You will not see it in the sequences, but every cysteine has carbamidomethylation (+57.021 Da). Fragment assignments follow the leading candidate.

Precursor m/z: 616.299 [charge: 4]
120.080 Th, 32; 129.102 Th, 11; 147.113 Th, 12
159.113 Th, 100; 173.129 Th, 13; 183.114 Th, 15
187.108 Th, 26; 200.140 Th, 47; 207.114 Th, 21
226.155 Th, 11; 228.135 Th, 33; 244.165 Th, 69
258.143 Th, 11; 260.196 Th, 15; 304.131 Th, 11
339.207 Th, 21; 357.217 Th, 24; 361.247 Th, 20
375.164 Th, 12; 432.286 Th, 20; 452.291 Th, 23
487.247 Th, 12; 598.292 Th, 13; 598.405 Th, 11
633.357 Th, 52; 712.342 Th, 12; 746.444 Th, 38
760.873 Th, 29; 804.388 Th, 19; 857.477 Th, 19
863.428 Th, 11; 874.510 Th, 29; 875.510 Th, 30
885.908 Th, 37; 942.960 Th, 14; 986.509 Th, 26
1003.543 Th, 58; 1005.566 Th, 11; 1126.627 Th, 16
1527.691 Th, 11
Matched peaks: imm. F (120.080) | y1-H2O (129.102) | y1 (147.113) | a2 (159.113) | b2 (187.108) | y2-H2O (226.155) | y2 (244.165) | b3 (258.143) | y9-H2O++ (487.247) | y13++ (712.342) | y14++ (760.873) | y15++ (804.388) | y8 (863.428) | y16++ (885.908)
Assignment: SVASFSIYSPHTGHQGYQDGVPK
Assignment confidence: 90%
Could also be: nothing close
Elemental formula: C110H160N30O35
Cleavages seen: 9 of 22
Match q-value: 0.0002
Observed mass: 2461.167 Da
Residues whose order the peaks leave open: S1-V2, S4-I7, H11-Q15, G16-V21

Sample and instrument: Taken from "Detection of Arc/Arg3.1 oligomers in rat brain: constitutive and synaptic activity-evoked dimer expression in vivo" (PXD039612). Species: Rattus norvegicus. Peptides were produced with trypsin as the protease. Recorded with HCD fragmentation (instrument: Orbitrap Exploris 480).